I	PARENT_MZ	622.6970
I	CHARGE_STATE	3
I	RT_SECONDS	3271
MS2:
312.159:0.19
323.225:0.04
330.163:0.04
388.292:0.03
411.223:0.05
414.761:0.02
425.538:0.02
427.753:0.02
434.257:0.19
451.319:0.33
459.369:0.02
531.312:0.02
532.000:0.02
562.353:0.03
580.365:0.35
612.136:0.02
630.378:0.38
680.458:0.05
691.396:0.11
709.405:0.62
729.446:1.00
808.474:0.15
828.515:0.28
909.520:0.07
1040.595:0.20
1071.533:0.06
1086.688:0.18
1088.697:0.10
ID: (tmtpro)-EPVVVETVEEK(tmtpro) [0.99]
Formula: C71[13C]14H142N14[15N]4O27 | Calculated monoisotopic mass: 1865.0643 Da | Cleavages seen: 10 of 10 | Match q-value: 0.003 | Taxon: Homo sapiens
Interpreted peaks: 434.257 -> b1 | 451.319 -> y1 | 531.312 -> b2 | 562.353 -> y2-H2O | 580.365 -> y2 | 630.378 -> b3 | 691.396 -> y3-H2O | 709.405 -> y3 | 729.446 -> b4 | 808.474 -> y4 | 828.515 -> b5 | 909.520 -> y5 | 1040.595 -> b7-H2O

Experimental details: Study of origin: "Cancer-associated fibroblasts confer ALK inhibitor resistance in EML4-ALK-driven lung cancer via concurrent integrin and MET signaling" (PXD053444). The sample derives from Homo sapiens. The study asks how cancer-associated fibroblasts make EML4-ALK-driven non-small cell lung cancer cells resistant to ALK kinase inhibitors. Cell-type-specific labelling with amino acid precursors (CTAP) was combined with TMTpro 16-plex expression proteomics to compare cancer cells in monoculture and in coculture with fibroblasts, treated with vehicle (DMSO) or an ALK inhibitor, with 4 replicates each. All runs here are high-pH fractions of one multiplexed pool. Sample details: run type: fraction series; extract: whole proteome (no phospho-enrichment); tmt channels: vehicle (DMSO) or ALK inhibitor (AL1), monoculture or coculture with fibroblasts, 4 replicates each; fraction: 06. Digestion of the proteins employed trypsin. Measured on Q Exactive.